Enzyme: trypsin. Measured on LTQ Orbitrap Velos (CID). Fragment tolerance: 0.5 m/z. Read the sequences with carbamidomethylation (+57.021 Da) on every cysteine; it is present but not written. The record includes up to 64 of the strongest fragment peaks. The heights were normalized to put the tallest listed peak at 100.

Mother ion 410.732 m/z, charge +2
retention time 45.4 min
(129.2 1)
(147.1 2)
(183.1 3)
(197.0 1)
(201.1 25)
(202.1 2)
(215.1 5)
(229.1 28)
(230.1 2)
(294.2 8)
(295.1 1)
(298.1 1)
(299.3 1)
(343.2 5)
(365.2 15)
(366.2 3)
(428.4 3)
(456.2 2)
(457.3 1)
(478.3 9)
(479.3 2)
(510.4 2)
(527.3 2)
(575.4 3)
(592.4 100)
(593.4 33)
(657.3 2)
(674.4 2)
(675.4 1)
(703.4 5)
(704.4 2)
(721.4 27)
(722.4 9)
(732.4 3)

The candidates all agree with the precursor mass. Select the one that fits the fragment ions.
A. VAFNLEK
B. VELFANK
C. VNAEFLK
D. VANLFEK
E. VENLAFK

E - VENLAFK.

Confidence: 0.99
Marked peaks: 147.1 y1 | 201.1 a2 | 229.1 b2 | 294.2 y2 | 343.2 b3 | 365.2 y3 | 366.2 y3 isotope | 428.4 a4 | 456.2 b4 | 478.3 y4 | 479.3 y4 isotope | 510.4 b5-NH3 | 527.3 b5 | 575.4 y5-NH3 | 592.4 y5 | 593.4 y5 isotope | 657.3 b6-NH3 | 674.4 b6 | 675.4 b6 isotope | 703.4 y6-H2O | 721.4 y6 | 722.4 y6 isotope